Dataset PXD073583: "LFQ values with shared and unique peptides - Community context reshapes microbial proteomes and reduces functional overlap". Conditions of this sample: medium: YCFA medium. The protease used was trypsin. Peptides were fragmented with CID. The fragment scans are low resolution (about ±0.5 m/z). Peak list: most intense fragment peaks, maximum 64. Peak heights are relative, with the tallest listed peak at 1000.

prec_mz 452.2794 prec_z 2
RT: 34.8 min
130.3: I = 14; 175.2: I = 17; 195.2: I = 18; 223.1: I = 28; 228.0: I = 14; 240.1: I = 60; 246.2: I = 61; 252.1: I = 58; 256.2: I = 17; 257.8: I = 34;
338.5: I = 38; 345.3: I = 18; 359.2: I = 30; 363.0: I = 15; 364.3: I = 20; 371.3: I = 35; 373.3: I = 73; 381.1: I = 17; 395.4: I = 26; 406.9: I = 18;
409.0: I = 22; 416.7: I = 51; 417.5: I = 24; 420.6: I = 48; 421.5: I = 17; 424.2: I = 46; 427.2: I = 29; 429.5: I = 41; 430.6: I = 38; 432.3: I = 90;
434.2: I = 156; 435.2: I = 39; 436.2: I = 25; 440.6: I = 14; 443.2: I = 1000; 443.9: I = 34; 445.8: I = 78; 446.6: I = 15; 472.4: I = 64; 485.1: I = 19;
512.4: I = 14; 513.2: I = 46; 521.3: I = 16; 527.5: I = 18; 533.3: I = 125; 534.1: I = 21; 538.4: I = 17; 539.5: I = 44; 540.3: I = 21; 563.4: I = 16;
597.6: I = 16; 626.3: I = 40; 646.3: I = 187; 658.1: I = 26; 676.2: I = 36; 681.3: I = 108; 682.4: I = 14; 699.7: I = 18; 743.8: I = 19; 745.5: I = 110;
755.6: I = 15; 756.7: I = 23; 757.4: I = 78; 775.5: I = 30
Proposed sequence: GTVLTSVVK
P(correct): 99%
Also possible: -
Elemental formula: C40H74N10O13
Calculated mass: 902.5437 Da
Error: +0.6 ppm
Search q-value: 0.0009
Peak annotations:
m/z 246.2: y2
m/z 432.3: y4
m/z 533.3: y5
m/z 646.3: y6
m/z 745.5: y7
m/z 373.3: y7^2
m/z 371.3: b4
m/z 472.4: b5
m/z 757.4: b8
m/z 240.1: b3-H2O
m/z 443.2: p-H2O^2
m/z 534.1: y5 iso1